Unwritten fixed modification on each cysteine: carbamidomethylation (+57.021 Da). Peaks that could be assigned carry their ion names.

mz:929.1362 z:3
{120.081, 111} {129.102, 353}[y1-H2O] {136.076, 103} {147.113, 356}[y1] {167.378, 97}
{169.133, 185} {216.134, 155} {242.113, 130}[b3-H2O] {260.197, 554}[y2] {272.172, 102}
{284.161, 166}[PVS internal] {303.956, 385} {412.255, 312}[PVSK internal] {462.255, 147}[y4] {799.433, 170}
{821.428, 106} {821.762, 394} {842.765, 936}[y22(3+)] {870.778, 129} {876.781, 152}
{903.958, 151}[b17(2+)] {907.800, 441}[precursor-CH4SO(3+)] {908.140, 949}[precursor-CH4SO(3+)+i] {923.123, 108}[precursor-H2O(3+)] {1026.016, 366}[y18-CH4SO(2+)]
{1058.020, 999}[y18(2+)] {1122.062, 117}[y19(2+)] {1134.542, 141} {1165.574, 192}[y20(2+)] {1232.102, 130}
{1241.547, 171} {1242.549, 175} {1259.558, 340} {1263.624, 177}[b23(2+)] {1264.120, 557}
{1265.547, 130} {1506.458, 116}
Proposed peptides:
  GTTPVSKPLEDIEARPDM[Oxidation]QLESDLK - highly likely, 90%
Precursor error: +0.6 ppm
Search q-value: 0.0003
Source protein: Supervillin (Svil, Q8K4L3)
Protein's organism: Mus musculus
Order not shown by the fragments: G1-T3, P4-V5, P8-D17, M18-E21, S22-D23

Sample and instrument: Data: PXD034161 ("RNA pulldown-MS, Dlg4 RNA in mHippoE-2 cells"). Biological source: Mus musculus. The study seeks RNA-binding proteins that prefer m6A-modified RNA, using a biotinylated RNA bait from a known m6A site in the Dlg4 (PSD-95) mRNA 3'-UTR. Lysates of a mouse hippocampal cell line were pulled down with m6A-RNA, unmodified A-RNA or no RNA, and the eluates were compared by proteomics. Conditions of this sample: strain: mHippoE-2; material: hippocampal cell line lysate; extract: RNA pulldown, streptavidin-agarose, biotin elution. Digest: trypsin. Spectra from Q Exactive HF.